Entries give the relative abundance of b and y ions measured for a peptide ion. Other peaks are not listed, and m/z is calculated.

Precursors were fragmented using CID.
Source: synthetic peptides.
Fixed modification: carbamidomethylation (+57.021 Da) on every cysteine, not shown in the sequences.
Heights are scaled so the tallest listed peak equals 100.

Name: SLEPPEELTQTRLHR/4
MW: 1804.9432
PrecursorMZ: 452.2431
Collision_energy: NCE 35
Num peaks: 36
142.425 1 y3+++
156.593 1 y2++
175.119 4 y1
201.123 35 b2
213.135 1 y3++
228.142 1 y5+++
270.828 1 y6+++
291.185 1 y4++
304.510 4 y7+++
312.178 2 y2
330.166 19 b3
341.709 5 y5++
342.205 17 y8+++
385.219 9 y9+++
405.738 14 y6++
425.262 4 y3
427.219 14 b4
428.234 3 y10+++
456.262 6 y7++
460.585 24 y11+++
492.935 100 y12+++
512.804 46 y8++
524.271 47 b5
535.950 78 y13+++
544.618 1 b14+++
577.325 49 y9++
581.363 1 y4
641.847 4 y10++
653.314 12 b6
682.411 1 y5
690.373 7 y11++
691.352 3 b12++
782.357 17 b7
803.421 1 y13++
810.469 1 y6
895.441 1 b8

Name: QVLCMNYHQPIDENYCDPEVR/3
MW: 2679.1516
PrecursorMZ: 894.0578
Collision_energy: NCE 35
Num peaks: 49
274.187 11 y2
308.158 1 y5++
341.218 10 b3
388.174 4 y6++
403.230 2 y3
469.705 3 y7++
500.283 100 y4
501.249 23 b4
526.727 4 y8++
591.248 4 y9++
615.310 29 y5
632.289 3 b5
636.287 4 b10++
648.762 10 y10++
692.829 5 b11++
705.304 3 y11++
746.332 7 b6
750.342 13 b12++
753.830 24 y12++
775.340 54 y6
814.863 6 b13++
817.859 12 y13++
871.885 21 b14++
886.389 24 y14++
909.396 3 b7
938.404 28 y7
953.417 12 b15++
967.921 26 y15++
1024.942 20 y16++
1033.432 7 b16++
1046.455 4 b8
1052.447 20 y8
1090.945 83 b17++
1139.472 1 b18++
1170.478 30 y18++
1174.513 6 b9
1181.489 19 y9
1203.993 7 b19++
1227.020 91 y19++
1253.527 9 b20++
1271.566 1 b10
1276.554 3 y20++
1296.516 27 y10
1384.650 3 b11
1409.600 5 y11
1499.677 2 b12
1506.653 20 y12
1628.720 1 b13
1634.712 1 y13

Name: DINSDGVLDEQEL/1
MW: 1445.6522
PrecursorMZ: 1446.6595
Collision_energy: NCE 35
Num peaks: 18
430.193 1 b4
518.246 1 y4
545.220 1 b5
602.242 1 b6
633.273 2 y5
701.310 15 b7
746.357 21 y6
814.394 21 b8
845.425 3 y7
902.447 20 y8
929.421 14 b9
1017.474 5 y9
1058.464 33 b10
1104.505 18 y10
1186.522 43 b11
1218.548 27 y11
1315.565 100 b12
1331.633 3 y12

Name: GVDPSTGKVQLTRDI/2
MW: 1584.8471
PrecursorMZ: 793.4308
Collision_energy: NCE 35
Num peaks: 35
247.129 1 y2
272.124 1 b3
369.177 1 b4
403.230 1 y3
421.224 1 b9++
456.209 1 b5
485.254 1 b10++
486.795 1 y8++
504.278 3 y4
515.306 1 y9++
557.257 3 b6
565.830 2 y10++
592.320 8 b12++
609.346 2 y11++
614.278 2 b7
617.362 3 y5
657.872 100 y12++
670.370 3 b13++
715.386 7 y13++
727.884 11 b14++
742.373 1 b8
745.420 7 y6
764.920 1 y14++
841.441 2 b9
844.489 8 y7
969.500 1 b10
972.584 2 y8
1029.605 5 y9
1082.584 1 b11
1130.653 2 y10
1183.632 1 b12
1217.685 1 y11
1314.738 2 y12
1339.733 1 b13
1429.765 1 y13

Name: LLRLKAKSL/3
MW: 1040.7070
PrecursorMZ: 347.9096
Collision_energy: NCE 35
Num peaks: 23
132.102 1 y1
174.118 1 y3++
192.142 1 b3++
209.637 1 y4++
219.134 2 y2
227.175 2 b2
273.684 1 y5++
312.731 3 b5++
330.226 2 y6++
347.229 1 y3
348.250 1 b6++
383.277 2 b3
408.277 16 y7++
412.297 12 b7++
418.266 7 y4
455.813 8 b8++
464.819 100 y8++
496.361 2 b4
546.361 1 y5
624.456 1 b5
659.445 1 y6
695.493 1 b6
815.546 1 y7

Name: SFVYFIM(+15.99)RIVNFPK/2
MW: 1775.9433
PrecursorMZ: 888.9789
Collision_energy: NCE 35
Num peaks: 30
334.176 11 b3
391.234 19 y3
437.269 3 y7++
497.239 9 b4
505.277 34 y4
530.768 24 b8++
567.329 3 y9++
587.310 16 b9++
604.345 14 y5
644.308 11 b5
693.866 10 b11++
717.429 19 y6
722.394 40 y11++
757.392 35 b6
767.400 7 b12++
771.929 36 y12++
815.926 33 b13++
845.463 100 y13++
873.531 53 y7
1020.566 13 y8
1060.528 13 b8
1133.650 12 y9
1173.613 29 b9
1272.681 36 b10
1280.718 10 y10
1386.724 39 b11
1443.782 11 y11
1533.792 54 b12
1542.850 1 y12
1630.845 3 b13

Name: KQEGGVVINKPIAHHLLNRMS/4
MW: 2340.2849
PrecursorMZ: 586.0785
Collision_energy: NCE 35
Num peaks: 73
197.099 1 y3++
222.116 1 b4++
237.090 1 y2
254.121 1 y4++
257.161 1 b2
300.161 1 b6++
336.512 1 y8+++
349.695 1 b7++
351.873 1 b10+++
360.191 1 y9+++
367.205 1 y6++
384.224 1 b11+++
386.203 1 b3
393.191 1 y3
397.885 1 y10+++
406.237 1 b8++
430.236 6 y11+++
435.734 28 y7++
443.225 1 b4
445.598 1 b13+++
463.259 1 b9++
472.935 4 y12+++
491.284 2 b14+++
500.246 2 b5
504.264 6 y8++
507.234 7 y4
510.949 7 y13+++
527.306 14 b10++
536.970 19 b15+++
539.782 5 y9++
548.644 9 y14+++
574.665 13 b16+++
581.666 1 y15+++
596.324 3 y10++
599.315 10 b6
612.360 5 b17+++
614.689 1 y16+++
620.318 33 y5
632.375 1 b12++
633.696 2 y17+++
644.851 100 y11++
650.374 1 b18+++
652.703 17 y18+++
667.893 2 b13++
695.718 25 y19+++
698.383 22 b7
702.408 3 b19+++
708.898 8 y12++
733.403 61 y6
736.423 49 b14++
738.404 79 y20+++
746.088 4 b20+++
765.920 22 y13++
804.952 4 b15++
811.467 12 b8
822.462 23 y14++
861.494 1 b16++
870.461 7 y7
871.996 9 y15++
921.530 1 y16++
925.510 7 b9
950.041 1 y17++
978.552 6 y18++
1007.520 1 y8
1053.605 1 b10
1078.557 1 y9
1118.628 1 b20++
1150.658 1 b11
1191.641 1 y10
1263.742 1 b12
1288.694 1 y11
1334.779 1 b13
1643.916 1 y14

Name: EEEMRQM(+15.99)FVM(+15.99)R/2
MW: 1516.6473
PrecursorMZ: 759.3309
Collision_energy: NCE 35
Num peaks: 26
259.092 2 b2
322.154 5 y2
338.142 1 b5++
358.167 1 y5++
388.135 2 b3
402.171 1 b6++
421.223 6 y3
422.196 2 y6++
475.689 1 b7++
500.247 2 y7++
549.223 3 b8++
565.767 62 y8++
568.291 12 y4
598.757 76 b9++
630.288 100 y9++
675.277 9 b5
715.327 12 y5
803.335 4 b6
843.385 7 y6
950.371 7 b7
999.486 1 y7
1097.439 6 b8
1196.507 10 b9
1259.569 1 y9
1343.543 11 b10
1388.612 1 y10

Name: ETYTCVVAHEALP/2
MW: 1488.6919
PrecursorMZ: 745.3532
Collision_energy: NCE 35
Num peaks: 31
229.155 3 y2
231.098 1 b2
300.192 1 y3
319.169 1 y6++
394.161 1 b3
418.237 1 y8++
429.234 1 y4
495.209 1 b4
498.253 1 y9++
531.240 1 b9++
548.776 1 y10++
566.293 1 y5
595.761 3 b10++
630.308 5 y11++
631.280 51 b11++
637.330 5 y6
655.239 1 b5
680.832 1 y12++
687.822 100 b12++
736.399 13 y7
754.308 1 b6
835.467 1 y8
853.376 1 b7
924.413 1 b8
995.498 1 y9
1061.472 1 b9
1096.546 1 y10
1190.515 1 b10
1259.609 1 y11
1261.552 18 b11
1374.636 39 b12